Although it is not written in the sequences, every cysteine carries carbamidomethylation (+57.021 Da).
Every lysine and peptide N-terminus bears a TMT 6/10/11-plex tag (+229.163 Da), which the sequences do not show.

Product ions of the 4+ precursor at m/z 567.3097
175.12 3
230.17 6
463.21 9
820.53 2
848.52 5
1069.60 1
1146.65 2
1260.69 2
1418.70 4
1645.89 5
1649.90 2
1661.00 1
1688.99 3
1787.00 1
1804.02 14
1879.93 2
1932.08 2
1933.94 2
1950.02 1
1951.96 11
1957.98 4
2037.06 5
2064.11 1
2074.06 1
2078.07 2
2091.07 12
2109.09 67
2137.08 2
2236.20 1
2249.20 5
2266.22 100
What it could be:
#1 SSSKPSNNAKDQCR [confident, 99%]
Mods: only the fixed ones; Elemental formula: C84[13C]12H163N26[15N]3O31S; Theoretical neutral mass: 2265.2104 Da; Bond coverage: 8 of 13; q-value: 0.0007; From protein: Isoform long of Serine protease inhibitor Kazal-type 5 (SPINK5, Q9NQ38-3); Taxon: Homo sapiens
Annotated peaks: 175.12 = y1+; 463.21 = y3+; 1418.70 = y10+; 1950.02 = y13+; 848.52 = b4+; 1146.65 = b7+; 1260.69 = b8+; 1688.99 = b10+; 1804.02 = b11+; 1932.08 = b12+; 1787.00 = b11-NH3+; 820.53 = a4+; 1661.00 = a10+; 2266.22 = p+; 230.17 = tag ion

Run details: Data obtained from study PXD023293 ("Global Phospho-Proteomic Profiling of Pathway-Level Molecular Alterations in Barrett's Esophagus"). The sample is from Homo sapiens. Proteins were cut into peptides with trypsin. Run on Q Exactive HF-X. Fragment m/z values are singly charged equivalents where a charge could be assigned, and as recorded otherwise.